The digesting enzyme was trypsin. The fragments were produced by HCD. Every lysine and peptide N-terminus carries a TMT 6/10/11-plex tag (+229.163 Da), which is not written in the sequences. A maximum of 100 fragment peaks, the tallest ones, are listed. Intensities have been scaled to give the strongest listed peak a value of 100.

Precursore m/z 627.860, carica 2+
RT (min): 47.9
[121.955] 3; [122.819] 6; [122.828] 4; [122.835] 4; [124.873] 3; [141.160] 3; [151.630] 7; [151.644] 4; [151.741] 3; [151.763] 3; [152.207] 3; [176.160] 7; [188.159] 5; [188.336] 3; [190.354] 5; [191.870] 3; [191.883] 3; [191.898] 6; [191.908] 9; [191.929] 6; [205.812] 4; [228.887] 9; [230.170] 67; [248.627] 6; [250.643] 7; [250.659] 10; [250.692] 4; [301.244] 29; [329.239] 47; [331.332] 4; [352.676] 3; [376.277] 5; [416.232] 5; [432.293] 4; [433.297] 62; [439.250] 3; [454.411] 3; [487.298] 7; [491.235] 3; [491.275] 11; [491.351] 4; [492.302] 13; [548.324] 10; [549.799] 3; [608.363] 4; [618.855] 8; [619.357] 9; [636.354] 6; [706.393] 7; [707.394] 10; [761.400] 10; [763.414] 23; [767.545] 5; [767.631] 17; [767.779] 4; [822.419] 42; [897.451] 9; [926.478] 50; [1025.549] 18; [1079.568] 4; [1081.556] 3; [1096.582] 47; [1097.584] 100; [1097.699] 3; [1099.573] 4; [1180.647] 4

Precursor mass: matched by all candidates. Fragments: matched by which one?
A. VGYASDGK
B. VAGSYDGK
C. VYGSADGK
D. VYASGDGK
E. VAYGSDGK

(C)
Count the b and y ions that match: 8 for A, 7 for B, 12 for C, 9 for D and 7 for E.

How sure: confident, 99%
Explained peaks: cleaved tag 230.170, a1 301.244, b1 329.239, y1 376.277, y2 433.297, b2 492.302, y3 548.324, a4 608.363, precursor-H2O^2+ 618.855, y4 619.357, b4 636.354, y5 706.393, b5 707.394, y6 763.414, b6 822.419, y7 926.478